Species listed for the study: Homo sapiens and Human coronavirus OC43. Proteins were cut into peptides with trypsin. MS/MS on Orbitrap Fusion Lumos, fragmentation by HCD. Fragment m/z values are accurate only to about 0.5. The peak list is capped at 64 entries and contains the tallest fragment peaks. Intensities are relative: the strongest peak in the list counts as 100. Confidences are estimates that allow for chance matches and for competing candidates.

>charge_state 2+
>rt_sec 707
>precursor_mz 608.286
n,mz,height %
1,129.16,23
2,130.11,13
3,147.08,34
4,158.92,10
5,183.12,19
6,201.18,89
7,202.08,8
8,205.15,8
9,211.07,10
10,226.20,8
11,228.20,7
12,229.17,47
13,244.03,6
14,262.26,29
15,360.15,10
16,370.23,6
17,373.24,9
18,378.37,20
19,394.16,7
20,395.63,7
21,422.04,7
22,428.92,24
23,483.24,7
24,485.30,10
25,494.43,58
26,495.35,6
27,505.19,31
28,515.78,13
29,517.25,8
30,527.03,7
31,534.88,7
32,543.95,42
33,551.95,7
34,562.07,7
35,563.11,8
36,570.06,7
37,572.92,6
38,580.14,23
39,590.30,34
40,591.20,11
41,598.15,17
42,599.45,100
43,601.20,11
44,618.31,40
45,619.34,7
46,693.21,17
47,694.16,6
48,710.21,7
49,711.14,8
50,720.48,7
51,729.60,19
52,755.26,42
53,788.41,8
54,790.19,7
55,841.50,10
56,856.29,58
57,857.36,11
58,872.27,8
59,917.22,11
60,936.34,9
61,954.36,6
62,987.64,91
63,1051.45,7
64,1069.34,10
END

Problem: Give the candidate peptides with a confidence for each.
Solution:
1. EVMTHINEDK	confident, 99%

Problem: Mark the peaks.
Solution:
| m/z | ion |
|---|---|
| 129.16 | y1-H2O |
| 147.08 | y1 |
| 201.18 | a2 |
| 211.07 | b2-H2O |
| 229.17 | b2 |
| 244.03 | y2-H2O |
| 262.26 | y2 |
| 360.15 | b3 |
| 373.24 | y3-H2O |
| 378.37 | y6^2 |
| 428.92 | y7^2 |
| 485.30 | y8-H2O^2 |
| 494.43 | y8^2 |
| 505.19 | y4 |
| 543.95 | y9^2 |
| 580.14 | b5-H2O |
| 598.15 | b5 |
| 599.45 | p-H2O^2 |
| 601.20 | y5-NH3 |
| 618.31 | y5 |
| 619.34 | y5+i |
| 693.21 | b6-H2O |
| 694.16 | b6-H2O+i |
| 711.14 | b6 |
| 755.26 | y6 |
| 856.29 | y7 |
| 857.36 | y7+i |
| 936.34 | b8-H2O |
| 954.36 | b8 |
| 987.64 | y8 |
| 1051.45 | b9-H2O |
| 1069.34 | b9 |

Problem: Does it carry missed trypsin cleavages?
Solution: None were missed.

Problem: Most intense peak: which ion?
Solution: The peak at m/z 599.45 comes from p-H2O^2, that is, the whole peptide after loss of water.

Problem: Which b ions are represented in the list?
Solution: b2, b3, b5, b6, b8 and b9.

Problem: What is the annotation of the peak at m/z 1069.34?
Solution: The ion at m/z 1069.34 is b9, corresponding to the first 9 residues (EVMTHINED), charge 1+.